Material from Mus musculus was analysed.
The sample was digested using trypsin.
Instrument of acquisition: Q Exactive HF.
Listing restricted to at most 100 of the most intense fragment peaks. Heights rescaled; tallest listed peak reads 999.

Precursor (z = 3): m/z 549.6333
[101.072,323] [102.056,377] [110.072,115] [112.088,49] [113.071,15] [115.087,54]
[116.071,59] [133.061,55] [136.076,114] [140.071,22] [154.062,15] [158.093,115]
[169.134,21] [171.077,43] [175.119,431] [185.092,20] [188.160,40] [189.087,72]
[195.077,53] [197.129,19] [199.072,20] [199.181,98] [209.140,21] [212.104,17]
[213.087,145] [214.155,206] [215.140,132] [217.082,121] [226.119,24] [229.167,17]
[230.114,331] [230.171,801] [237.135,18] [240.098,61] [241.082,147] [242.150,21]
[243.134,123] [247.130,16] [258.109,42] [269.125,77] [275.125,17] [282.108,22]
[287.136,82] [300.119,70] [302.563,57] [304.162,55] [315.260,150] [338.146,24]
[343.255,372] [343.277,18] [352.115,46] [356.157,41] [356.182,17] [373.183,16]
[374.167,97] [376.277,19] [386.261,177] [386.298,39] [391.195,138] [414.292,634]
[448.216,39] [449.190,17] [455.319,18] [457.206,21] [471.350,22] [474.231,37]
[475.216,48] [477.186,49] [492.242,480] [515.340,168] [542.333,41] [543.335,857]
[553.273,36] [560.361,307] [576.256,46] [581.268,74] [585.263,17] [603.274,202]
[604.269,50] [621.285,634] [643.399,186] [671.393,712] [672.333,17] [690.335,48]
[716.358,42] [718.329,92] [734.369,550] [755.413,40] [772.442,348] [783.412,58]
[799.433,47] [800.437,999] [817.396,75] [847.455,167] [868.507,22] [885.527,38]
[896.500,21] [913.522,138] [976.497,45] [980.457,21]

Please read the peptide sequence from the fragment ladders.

Precursor m/z = 549.6333, charge = 3+, neutral mass = 1645.878 Da.

Reading from the C-terminal end, the y series starts at water plus a proton (19.018):
y1 175.119: +156.101 = R
y2 304.162: +129.043 = E
y3 391.195: +87.033 = S
y4 492.242: +101.047 = T
y5 621.285: +129.043 = E
y6 734.369: +113.084 = L/I
y7 847.455: +113.086 = L/I
y8 976.497: +129.042 = E
What is left from the last y ion to MH+: 670.39 = a gap, left open

The b ions, taken from the N-terminus, build up from a proton (1.007):
b1 343.255: +342.248 = L/I with the terminal +229.16
b2 414.292: +71.037 = A
b3 543.335: +129.043 = E
b4 671.393: +128.058 = Q
b5 800.437: +129.044 = E
b6 913.522: +113.085 = L/I

The peptide (+229.16)-LAEQELIETSER is the match, with a theoretical mass of 1645.873 Da. Note that the steps do not separate L from I.

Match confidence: near certain
Assigned peaks: 800.44 b(5), 543.34 b(3), 230.17 tag ion, 671.39 b(4), 414.29 b(2), 621.29 y(5), 734.37 y(6), 492.24 y(4), 175.12 y(1), 102.06 imm(E), 343.26 b(1), 772.44 a(5), 230.11 int(EQ-CO), 101.07 imm(Q), 603.27 y(5)-H2O, 643.40 a(4), 515.34 a(3), 847.46 y(7), 315.26 a(1), 391.20 y(3), 913.52 b(6), 215.14 int(EL-CO), 243.13 int(EL), 217.08 int(SE), 158.09 y(1)-NH3, 374.17 y(3)-NH3, 287.14 y(2)-NH3, 189.09 int(TS), 240.10 int(EQ-H2O), 783.41 b(5)-NH3, 304.16 y(2), 112.09 imm(R-NH3), 475.22 y(4)-NH3, 976.50 y(8), 171.08 int(TS-H2O), 258.11 int(EQ), 716.36 y(6)-H2O, 386.30 a(2), 885.53 a(6), 474.23 y(4)-H2O, 896.50 b(6)-NH3, 199.07 int(SE-H2O), 373.18 y(3)-H2O